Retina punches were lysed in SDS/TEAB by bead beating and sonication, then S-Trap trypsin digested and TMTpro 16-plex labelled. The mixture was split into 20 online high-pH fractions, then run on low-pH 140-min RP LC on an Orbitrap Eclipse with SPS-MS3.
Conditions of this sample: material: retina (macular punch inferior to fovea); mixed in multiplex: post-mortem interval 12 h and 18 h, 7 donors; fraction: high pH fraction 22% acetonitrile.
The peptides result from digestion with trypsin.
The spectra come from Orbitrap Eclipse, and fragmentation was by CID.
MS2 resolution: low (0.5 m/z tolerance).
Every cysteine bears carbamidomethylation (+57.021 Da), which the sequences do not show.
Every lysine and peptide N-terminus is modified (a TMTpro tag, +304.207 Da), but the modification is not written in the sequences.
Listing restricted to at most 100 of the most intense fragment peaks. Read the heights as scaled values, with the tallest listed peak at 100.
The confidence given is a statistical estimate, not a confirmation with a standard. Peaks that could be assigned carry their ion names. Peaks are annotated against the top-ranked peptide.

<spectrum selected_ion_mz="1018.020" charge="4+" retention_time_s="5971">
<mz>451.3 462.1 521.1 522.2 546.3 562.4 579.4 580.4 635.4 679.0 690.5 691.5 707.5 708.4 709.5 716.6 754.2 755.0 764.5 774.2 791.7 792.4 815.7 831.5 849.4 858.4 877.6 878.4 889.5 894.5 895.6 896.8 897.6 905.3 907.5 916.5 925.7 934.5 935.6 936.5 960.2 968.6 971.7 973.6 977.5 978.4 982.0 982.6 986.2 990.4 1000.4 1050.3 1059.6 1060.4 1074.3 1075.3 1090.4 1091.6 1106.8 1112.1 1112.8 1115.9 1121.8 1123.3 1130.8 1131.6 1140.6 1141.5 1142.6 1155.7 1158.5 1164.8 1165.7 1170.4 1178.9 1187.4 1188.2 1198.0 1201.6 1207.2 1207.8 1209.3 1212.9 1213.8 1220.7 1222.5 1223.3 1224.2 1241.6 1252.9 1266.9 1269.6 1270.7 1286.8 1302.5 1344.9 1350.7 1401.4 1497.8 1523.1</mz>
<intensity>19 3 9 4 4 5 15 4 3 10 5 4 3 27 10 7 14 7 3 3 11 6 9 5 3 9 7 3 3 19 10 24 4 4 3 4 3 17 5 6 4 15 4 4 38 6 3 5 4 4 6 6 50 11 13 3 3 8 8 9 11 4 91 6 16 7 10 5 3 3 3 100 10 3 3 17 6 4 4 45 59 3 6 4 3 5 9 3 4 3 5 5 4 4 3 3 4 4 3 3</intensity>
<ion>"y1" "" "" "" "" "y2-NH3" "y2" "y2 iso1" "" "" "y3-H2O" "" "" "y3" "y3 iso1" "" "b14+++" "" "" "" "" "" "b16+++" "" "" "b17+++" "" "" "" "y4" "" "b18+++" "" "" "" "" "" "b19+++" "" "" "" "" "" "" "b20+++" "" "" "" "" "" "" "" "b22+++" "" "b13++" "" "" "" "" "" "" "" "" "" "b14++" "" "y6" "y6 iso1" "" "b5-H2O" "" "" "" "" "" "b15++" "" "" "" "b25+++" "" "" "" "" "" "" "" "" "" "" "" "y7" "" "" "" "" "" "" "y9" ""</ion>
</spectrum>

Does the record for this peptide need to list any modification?
None.

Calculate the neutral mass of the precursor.
The expression (m/z − 1.00728) × 4 evaluates to 4068.051 Da.

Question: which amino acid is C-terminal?
Lysine, symbol K.

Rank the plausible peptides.
KADLHDEEDEQDILLAQDLEDMWEQK
Conf.: 0.99
Next best: none